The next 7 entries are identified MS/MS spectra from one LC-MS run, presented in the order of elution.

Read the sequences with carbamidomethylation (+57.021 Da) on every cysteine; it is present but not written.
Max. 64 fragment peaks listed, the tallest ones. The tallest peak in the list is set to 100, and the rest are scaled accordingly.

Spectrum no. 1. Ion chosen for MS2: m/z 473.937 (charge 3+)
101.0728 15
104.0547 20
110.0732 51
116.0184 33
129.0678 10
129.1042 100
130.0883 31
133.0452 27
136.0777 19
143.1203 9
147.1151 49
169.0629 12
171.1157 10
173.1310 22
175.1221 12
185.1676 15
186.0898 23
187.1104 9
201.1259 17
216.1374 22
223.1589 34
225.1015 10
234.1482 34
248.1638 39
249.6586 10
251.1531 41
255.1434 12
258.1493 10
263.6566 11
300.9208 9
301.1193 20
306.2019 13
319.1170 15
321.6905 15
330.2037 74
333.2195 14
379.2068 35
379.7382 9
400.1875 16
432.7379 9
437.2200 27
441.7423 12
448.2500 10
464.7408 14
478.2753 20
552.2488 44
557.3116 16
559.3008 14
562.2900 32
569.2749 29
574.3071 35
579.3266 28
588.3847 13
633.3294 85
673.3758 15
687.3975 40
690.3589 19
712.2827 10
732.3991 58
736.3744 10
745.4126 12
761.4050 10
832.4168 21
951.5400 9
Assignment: KKADMIVANDVSK at M+1, 0.99
PTMs: none; Explained intensity: 37%; Residues the ladder does not order: A3-M5
Labelled peaks:
- immonium M, 104.0547
- b2^2, 129.1042
- y1-NH3, 130.0883
- y1, 147.1151
- y2-H2O, 216.1374
- y2, 234.1482
- internal AND, 301.1193
- y3, 333.2195
- internal VAND, 400.1875
- y4, 448.2500
- y5, 562.2900
- b5, 574.3071
- y6, 633.3294
- b6, 687.3975
- y7, 732.3991

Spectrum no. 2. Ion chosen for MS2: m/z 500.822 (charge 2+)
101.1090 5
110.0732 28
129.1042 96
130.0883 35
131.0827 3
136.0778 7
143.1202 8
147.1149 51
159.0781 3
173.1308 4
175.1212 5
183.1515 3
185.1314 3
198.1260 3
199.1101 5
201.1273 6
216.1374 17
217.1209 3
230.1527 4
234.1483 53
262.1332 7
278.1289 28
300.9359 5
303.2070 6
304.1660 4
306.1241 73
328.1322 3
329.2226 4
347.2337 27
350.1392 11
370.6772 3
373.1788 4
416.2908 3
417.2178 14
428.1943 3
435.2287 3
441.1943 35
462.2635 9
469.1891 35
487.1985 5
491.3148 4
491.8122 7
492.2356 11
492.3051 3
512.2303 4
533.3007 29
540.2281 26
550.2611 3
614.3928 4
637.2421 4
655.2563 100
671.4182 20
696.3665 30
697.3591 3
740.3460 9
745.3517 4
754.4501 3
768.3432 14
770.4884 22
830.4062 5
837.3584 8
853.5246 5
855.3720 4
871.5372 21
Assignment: KTVGPTIGVK at M+1, 0.99
PTMs: none; Explained intensity: 30%; Residues the ladder does not order: P5-T6
Labelled peaks:
- a1, 101.1090
- y1-H2O, 129.1042
- y1-NH3, 130.0883
- y1, 147.1149
- b2, 230.1527
- y3, 303.2070
- b3, 329.2226
- y4, 416.2908
- precursor-H2O^2, 491.3148
- precursor-H2O^2+i, 491.8122
- y6, 614.3928
- y7, 671.4182
- b8, 754.4501
- y8, 770.4884
- b9, 853.5246
- y9, 871.5372

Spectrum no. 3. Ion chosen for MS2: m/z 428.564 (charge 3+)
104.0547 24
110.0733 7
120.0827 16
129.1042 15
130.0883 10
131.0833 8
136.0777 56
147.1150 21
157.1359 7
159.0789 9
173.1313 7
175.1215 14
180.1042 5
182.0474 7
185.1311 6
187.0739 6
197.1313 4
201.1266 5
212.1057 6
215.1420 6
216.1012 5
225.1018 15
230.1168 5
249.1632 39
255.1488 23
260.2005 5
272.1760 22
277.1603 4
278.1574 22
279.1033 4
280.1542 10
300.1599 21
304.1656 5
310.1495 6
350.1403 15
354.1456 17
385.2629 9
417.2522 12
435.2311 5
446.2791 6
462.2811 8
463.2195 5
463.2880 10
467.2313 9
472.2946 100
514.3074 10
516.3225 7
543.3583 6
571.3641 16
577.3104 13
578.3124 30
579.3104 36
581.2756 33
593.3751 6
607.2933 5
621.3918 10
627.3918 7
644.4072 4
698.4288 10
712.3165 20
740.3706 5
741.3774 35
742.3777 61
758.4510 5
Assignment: SHEINMVSIPR at M+1, 0.99
PTMs: none; Explained intensity: 33%; Residues the ladder does not order: S1-H2
Labelled peaks:
- immonium M, 104.0547
- immonium H, 110.0733
- y1, 175.1215
- b2, 225.1018
- y2-NH3, 255.1488
- y2, 272.1760
- b3, 354.1456
- y3, 385.2629
- b4, 467.2313
- y4, 472.2946
- y5, 571.3641
- b5, 581.2756
- b6, 712.3165

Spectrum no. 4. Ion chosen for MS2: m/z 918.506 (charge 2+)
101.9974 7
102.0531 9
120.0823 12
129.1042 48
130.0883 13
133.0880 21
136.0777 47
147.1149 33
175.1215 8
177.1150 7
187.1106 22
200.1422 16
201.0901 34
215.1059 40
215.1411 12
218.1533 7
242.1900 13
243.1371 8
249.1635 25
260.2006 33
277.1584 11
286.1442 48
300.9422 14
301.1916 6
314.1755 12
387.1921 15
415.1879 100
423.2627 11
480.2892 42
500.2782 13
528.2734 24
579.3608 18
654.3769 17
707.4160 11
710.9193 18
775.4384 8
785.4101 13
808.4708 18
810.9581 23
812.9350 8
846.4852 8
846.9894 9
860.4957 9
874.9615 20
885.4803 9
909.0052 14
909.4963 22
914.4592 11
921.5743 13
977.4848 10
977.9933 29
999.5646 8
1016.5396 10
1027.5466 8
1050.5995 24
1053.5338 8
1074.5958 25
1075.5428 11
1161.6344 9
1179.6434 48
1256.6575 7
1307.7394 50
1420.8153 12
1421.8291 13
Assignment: DVAEIKEELTQVGYLK at M+1, 0.99
PTMs: none; Explained intensity: 78%; Residues the ladder does not order: none
Labelled peaks:
- y1-H2O, 129.1042
- y1-NH3, 130.0883
- immonium Y, 136.0777
- y1, 147.1149
- a2, 187.1106
- internal AE, 201.0901
- b2, 215.1059
- internal LT, 215.1411
- y2-H2O, 242.1900
- internal EI, 243.1371
- internal YL-CO, 249.1635
- y2, 260.2006
- internal YL, 277.1584
- b3, 286.1442
- internal AEI, 314.1755
- a4, 387.1921
- b4, 415.1879
- y3, 423.2627
- y4, 480.2892
- a5, 500.2782
- b5, 528.2734
- y5, 579.3608
- y11^2, 654.3769
- y6, 707.4160
- y12^2, 710.9193
- y13^2, 775.4384
- b7, 785.4101
- y7, 808.4708
- y14^2, 810.9581
- y15^2, 860.4957
- precursor-H2O^2, 909.0052
- precursor-NH3^2, 909.4963
- b8, 914.4592
- b9, 1027.5466
- y9, 1050.5995
- y10-H2O, 1161.6344
- y10, 1179.6434
- b11, 1256.6575
- y11, 1307.7394
- y12, 1420.8153
- y12+i, 1421.8291

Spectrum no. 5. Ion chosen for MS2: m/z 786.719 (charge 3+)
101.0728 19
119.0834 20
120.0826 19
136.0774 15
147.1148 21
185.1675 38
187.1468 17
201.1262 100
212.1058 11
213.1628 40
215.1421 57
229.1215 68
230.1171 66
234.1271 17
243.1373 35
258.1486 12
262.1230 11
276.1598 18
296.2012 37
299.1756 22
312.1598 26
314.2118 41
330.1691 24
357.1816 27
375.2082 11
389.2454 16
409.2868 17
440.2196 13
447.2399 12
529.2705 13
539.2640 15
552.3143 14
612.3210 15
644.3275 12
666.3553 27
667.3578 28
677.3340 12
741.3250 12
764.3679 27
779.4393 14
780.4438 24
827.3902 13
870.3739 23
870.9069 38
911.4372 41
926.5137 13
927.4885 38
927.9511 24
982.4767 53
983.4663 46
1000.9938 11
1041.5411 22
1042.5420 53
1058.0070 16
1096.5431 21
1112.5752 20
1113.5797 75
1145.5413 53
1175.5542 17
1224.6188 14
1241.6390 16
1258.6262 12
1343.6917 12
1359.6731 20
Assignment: IENFLSSFDAHLIESDYNSR at M+1, 0.90
PTMs: none; Explained intensity: 24%; Residues the ladder does not order: I1-E2, F4-L5, S7-H11, S15-D16, Y17-R20
Labelled peaks:
- immonium F, 120.0826
- immonium Y, 136.0774
- a2, 215.1421
- b2, 243.1373
- internal IES-H2O, 312.1598
- internal IES, 330.1691
- b3, 357.1816
- internal NFL, 375.2082
- y4, 539.2640
- y6, 741.3250
- y14^2, 827.3902
- y7, 870.3739
- y15^2, 870.9069
- b17-H2O^2, 982.4767
- y17^2, 1000.9938
- y18^2, 1058.0070
- y9, 1096.5431

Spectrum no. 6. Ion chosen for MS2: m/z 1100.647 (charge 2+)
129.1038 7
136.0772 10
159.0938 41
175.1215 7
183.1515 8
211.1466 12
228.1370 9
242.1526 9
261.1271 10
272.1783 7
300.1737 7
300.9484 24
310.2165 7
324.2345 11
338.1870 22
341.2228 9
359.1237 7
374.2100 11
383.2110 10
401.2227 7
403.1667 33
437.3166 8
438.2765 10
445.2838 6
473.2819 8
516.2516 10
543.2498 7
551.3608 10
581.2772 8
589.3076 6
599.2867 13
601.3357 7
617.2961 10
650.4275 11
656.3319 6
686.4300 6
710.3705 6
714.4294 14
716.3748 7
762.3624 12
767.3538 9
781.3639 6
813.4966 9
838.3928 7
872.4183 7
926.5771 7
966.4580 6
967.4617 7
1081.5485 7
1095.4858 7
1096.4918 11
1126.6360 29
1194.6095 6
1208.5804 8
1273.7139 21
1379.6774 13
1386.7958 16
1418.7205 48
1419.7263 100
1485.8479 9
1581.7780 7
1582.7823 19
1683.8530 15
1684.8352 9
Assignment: YPIVQLVIFPTLVQGNQAAK at M+1, 0.90
PTMs: none; Explained intensity: 22%; Residues the ladder does not order: Y1-P2, P10-V13, Q14-K20
Labelled peaks:
- y1-H2O, 129.1038
- immonium Y, 136.0772
- b2, 261.1271
- b3, 374.2100
- a4, 445.2838
- b4, 473.2819
- b5, 601.3357
- a6, 686.4300
- b6, 714.4294
- y7, 716.3748
- b7, 813.4966
- b8, 926.5771
- y11, 1126.6360
- y12, 1273.7139
- y13, 1386.7958
- y14, 1485.8479

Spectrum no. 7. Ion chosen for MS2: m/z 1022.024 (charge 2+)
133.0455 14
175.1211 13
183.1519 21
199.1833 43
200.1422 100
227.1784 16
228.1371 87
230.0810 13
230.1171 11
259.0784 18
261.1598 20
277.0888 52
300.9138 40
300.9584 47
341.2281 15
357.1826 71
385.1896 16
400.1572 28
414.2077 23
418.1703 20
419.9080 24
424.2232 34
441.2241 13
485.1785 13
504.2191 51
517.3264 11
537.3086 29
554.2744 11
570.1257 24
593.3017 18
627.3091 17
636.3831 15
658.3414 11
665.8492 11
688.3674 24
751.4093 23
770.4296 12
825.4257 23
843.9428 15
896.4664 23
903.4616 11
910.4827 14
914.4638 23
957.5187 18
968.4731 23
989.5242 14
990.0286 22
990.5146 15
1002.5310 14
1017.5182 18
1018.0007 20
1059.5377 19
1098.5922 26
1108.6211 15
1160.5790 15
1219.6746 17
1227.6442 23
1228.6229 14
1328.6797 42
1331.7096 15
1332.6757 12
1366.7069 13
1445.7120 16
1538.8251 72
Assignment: NIEM[Oxidation]PITEAIYDVLYNK at M+1, 0.99
PTMs: oxidation on M4; Explained intensity: 48%; Residues the ladder does not order: N1-I2, P5-I6, A9-I10, N16-K17
Labelled peaks:
- a2, 200.1422
- b2, 228.1371
- internal EM[Oxidation]-H2O, 259.0784
- y2, 261.1598
- internal EM[Oxidation], 277.0888
- b3, 357.1826
- y3, 424.2232
- b4, 504.2191
- y4, 537.3086
- y5, 636.3831
- y6, 751.4093
- y7-H2O, 896.4664
- y7, 914.4638
- precursor-CH4SO^2, 989.5242
- precursor-CH4SO^2+i, 990.0286
- y9, 1098.5922
- y10, 1227.6442
- y11, 1328.6797
- y13, 1538.8251

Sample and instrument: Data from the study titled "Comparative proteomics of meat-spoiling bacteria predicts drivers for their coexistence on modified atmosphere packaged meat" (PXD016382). Protease: trypsin. Acquisition: HCD on Q Exactive HF-X.